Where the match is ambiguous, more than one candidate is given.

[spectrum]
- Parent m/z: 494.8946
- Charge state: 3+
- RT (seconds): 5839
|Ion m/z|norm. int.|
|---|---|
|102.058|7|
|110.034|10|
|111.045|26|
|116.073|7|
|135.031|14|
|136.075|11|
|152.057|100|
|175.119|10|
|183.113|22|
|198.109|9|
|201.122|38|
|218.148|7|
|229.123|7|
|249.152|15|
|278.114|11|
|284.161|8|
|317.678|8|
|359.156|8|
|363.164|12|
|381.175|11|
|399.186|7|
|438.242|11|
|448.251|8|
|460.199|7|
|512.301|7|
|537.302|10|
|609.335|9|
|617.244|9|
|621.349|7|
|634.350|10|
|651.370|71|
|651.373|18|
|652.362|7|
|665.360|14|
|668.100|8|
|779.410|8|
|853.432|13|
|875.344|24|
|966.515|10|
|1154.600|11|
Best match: KDDEESGGGLGGYAK
Match confidence: 99%
Mods: none
Calculated monoisotopic mass: 1481.6634 Da
Precursor mass error: -1.0 ppm
Share of listed intensity explained: 23%
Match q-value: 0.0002
Precursor neutral mass: 1481.662 Da
Matched peaks: [(201.122, "y2-NH3"), (875.344, "b9"), (665.360, "y7"), (136.075, "immonium Y"), (278.114, "int. GGY"), (438.242, "y4"), (617.244, "b5"), (359.156, "b3"), (779.410, "y9"), (218.148, "y2")]

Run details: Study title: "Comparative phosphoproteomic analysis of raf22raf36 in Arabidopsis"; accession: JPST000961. Taxonomy: Arabidopsis thaliana. Enzyme: trypsin. Data acquired on TripleTOF 5600.